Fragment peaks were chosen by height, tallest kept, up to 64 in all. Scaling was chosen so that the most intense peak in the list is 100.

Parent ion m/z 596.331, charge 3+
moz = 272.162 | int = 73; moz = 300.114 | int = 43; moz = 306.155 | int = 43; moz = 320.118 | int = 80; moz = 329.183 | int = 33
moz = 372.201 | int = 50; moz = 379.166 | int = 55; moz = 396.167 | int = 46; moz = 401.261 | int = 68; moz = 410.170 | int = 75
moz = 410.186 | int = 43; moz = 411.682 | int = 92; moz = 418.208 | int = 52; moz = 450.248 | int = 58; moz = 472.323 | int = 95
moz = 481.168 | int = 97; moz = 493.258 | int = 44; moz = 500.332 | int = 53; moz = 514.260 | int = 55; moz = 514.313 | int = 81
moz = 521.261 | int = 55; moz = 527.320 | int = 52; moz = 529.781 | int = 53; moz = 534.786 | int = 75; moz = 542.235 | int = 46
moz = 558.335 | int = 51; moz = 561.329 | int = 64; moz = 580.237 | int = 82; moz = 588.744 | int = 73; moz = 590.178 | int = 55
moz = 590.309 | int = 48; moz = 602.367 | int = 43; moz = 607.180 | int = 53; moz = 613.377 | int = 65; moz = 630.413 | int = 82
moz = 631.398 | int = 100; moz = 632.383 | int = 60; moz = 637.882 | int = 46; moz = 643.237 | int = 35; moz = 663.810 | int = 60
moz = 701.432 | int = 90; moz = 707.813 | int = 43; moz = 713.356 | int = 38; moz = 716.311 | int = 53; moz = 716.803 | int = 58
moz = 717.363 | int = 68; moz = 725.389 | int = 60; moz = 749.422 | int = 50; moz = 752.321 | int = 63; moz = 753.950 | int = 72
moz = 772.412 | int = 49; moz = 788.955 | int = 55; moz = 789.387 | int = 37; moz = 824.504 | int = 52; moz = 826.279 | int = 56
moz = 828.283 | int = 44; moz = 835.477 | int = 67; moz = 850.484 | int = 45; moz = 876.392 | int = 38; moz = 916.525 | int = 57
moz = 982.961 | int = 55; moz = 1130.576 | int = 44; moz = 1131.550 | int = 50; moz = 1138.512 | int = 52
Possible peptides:
1) GASLVVLAC(+57.02)NTASAIALR (strong)
Chemical formula: C76H135N23O24S
Explained intensity: 12%
Bond coverage: 5 of 17
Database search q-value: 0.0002
Protein match: Glutamate racemase (murI, A0A0H3CCL4)
Residues: 61-78
Species: Caulobacter vibrioides
Measured neutral mass: 1785.971 Da
Order not fixed by the main ion series: G1-L4, L7-C9, N10-T11, A12-A14, I15-R18
Annotation:
472.323	y4
701.432	y7
916.525	y9
329.183	b4
527.320	b6
450.248	y9-NH3++
529.781	y10-H2O++

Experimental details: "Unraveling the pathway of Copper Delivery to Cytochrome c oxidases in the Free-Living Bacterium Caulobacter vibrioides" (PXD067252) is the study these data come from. The sample was taken from Caulobacter vibrioides NA1000. Conditions of this sample: strain: NA1000; material: whole cells. Cleavage enzyme: trypsin. Spectra from timsTOF Pro.